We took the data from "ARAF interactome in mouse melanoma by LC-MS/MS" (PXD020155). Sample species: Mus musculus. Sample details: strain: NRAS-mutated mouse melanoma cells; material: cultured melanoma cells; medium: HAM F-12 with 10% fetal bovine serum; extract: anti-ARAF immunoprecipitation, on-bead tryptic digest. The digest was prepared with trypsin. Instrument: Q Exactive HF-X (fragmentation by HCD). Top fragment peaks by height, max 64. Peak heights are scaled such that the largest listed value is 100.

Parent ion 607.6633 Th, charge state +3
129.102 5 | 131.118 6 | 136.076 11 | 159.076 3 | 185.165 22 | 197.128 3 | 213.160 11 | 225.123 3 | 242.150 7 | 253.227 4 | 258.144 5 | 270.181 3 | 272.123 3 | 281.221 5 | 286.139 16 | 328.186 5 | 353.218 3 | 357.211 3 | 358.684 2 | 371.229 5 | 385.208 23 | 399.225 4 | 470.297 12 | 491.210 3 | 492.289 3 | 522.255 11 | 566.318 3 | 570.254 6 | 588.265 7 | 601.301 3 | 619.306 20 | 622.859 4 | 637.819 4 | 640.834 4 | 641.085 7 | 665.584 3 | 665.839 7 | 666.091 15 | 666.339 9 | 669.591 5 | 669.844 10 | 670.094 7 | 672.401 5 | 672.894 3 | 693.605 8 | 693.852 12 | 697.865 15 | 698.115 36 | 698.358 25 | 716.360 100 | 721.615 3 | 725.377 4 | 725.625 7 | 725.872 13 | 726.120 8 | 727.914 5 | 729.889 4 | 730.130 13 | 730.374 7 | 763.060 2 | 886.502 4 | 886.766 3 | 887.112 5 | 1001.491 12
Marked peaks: [(566.318, "y11²⁺"), (622.859, "y12²⁺"), (672.401, "y13²⁺"), (129.102, "y1-H2O"), (258.144, "y2-H2O"), (886.502, "y9-NH3"), (727.914, "y14-NH3²⁺"), (159.076, "a2"), (136.076, "imm(Y)")]
Putative peptide: DAYQVILDGVKGGTKEK (confidence 60%)